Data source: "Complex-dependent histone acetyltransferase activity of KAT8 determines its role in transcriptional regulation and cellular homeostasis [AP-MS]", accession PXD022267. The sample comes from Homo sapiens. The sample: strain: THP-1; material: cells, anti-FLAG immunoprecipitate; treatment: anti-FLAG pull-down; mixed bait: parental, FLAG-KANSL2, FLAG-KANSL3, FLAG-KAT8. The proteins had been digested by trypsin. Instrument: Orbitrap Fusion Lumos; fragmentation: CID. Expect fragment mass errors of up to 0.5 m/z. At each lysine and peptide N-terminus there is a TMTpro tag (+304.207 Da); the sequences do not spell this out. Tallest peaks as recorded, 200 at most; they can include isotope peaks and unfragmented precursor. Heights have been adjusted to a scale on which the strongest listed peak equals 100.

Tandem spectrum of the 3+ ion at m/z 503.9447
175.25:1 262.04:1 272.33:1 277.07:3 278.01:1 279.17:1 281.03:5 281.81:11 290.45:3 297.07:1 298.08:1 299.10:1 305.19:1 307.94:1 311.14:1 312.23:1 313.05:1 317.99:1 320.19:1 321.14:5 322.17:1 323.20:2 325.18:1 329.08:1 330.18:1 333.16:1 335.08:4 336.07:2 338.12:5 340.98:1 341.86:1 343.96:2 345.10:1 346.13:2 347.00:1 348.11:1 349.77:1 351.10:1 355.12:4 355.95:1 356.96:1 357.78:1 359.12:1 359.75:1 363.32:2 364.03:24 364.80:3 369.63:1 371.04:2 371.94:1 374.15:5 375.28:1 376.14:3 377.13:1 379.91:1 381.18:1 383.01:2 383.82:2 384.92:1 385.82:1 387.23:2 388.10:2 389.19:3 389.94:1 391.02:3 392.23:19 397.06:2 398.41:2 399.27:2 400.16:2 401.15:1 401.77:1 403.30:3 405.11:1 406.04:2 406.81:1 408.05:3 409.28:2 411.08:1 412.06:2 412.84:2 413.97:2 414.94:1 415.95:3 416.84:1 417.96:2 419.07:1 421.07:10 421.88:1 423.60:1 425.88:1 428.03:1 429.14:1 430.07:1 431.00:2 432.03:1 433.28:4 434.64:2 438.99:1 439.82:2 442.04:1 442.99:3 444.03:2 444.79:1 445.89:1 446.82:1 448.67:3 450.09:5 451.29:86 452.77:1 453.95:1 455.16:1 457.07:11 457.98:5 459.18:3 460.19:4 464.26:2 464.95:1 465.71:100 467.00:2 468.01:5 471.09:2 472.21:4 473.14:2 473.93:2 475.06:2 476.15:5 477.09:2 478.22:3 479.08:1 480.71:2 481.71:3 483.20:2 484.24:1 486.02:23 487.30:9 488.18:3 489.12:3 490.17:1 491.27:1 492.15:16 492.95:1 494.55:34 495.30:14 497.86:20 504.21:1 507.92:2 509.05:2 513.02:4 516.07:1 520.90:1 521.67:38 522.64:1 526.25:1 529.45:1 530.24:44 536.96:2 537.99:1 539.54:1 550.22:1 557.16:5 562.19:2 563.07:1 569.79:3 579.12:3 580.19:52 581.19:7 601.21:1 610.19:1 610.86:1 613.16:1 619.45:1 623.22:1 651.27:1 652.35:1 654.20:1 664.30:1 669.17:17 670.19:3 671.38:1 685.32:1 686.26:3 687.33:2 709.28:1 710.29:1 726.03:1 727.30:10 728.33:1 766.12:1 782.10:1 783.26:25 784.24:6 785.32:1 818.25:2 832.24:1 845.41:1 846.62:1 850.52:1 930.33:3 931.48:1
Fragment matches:
- 364.03: a1 or y3^2
- 392.23: b1 or b4^2
- 421.07: y4^2
- 451.29: y1
- 457.07: b5-H2O^2 or b5-NH3^2
- 465.71: b5^2
- 478.22: a2
- 497.86: parent-H2O^3
- 530.24: b6^2
- 562.19: y2-H2O
- 563.07: y2-H2O+i
- 580.19: y2
- 581.19: y2+i
- 669.17: b3
- 670.19: b3+i
- 727.30: y3
- 728.33: y3+i
- 783.26: b4
- 784.24: b4+i
- 930.33: b5
- 931.48: b5+i
Ranked matches:
1) SNYNFEK, 95%
Chemical formula: C56[13C]14H106N12[15N]4O20; Theoretical neutral mass: 1508.8120 Da; Precursor error: +0.2 ppm; Share of listed intensity explained: 51%; Taxon: Homo sapiens; Observed mass: 1508.812 Da; Order taken from the database: S1-Y3